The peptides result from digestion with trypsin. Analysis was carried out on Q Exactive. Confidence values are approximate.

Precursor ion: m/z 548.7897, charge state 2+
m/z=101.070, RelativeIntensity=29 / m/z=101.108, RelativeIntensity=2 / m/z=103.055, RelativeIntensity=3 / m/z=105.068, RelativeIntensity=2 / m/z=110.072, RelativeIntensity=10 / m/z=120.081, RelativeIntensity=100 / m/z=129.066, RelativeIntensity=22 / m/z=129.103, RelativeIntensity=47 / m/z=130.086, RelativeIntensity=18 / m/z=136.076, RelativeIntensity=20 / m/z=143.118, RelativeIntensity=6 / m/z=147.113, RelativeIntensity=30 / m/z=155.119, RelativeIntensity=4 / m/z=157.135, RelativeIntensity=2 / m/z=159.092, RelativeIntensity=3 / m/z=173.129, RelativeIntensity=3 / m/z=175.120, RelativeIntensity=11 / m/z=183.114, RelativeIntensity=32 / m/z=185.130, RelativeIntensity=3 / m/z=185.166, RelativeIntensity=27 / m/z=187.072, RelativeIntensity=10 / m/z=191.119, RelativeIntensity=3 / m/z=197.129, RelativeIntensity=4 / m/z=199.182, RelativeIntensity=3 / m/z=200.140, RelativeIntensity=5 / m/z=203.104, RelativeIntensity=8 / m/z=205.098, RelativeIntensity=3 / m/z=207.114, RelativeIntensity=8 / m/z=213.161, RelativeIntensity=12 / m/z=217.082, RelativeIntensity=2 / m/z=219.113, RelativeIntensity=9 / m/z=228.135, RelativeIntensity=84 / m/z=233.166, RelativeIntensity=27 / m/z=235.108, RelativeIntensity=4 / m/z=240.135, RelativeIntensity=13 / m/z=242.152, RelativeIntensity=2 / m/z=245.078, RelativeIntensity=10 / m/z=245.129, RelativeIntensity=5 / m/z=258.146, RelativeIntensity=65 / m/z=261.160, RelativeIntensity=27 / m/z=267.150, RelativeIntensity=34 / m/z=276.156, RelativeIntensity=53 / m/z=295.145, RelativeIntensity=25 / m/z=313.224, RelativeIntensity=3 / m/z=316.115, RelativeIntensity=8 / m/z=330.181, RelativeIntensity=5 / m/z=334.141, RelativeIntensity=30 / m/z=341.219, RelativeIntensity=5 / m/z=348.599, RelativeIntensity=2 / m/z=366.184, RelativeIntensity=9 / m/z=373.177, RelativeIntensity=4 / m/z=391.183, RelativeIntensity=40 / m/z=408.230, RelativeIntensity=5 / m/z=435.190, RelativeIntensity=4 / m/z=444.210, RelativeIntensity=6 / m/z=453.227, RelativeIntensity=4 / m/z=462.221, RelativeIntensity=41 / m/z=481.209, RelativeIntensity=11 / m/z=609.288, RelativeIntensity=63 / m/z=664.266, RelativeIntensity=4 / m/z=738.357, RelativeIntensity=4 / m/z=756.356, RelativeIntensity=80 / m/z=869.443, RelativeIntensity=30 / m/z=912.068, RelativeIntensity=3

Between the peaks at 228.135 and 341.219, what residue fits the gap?
The observed gap, 113.084, agrees with the residue mass of leucine or isoleucine (L/I), 113.084.

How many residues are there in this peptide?
10 residues.

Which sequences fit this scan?
GAVLFFADEK (prob. 99%)

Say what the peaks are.
a2 = 101.07; Imm-K = 101.11; Imm-F = 120.08; b2 = 129.07; y1-H2O = 129.10; y1-NH3 = 130.09; y1 = 147.11; internal VL-CO = 185.17; internal AD = 187.07; internal FA-CO = 191.12; a3 = 200.14; internal VL = 213.16; internal DE-CO = 217.08; internal FA = 219.11; b3 = 228.14; internal LF-CO = 233.17; internal DE = 245.08; y2-H2O = 258.15; internal LF = 261.16; internal FF-CO = 267.15; y2 = 276.16; internal FF = 295.15; a4 = 313.22; internal ADE = 316.12; internal FAD = 334.14; b4 = 341.22; internal FFA = 366.18; y3-H2O = 373.18; y3 = 391.18; internal LFF = 408.23; y4-H2O = 444.21; y4 = 462.22; internal FFAD = 481.21; y5 = 609.29; y6 = 756.36; y7 = 869.44

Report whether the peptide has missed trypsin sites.
Zero missed sites.

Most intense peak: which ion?
The peak at m/z 120.081 belongs to Imm-F, i.e. the immonium ion of phenylalanine.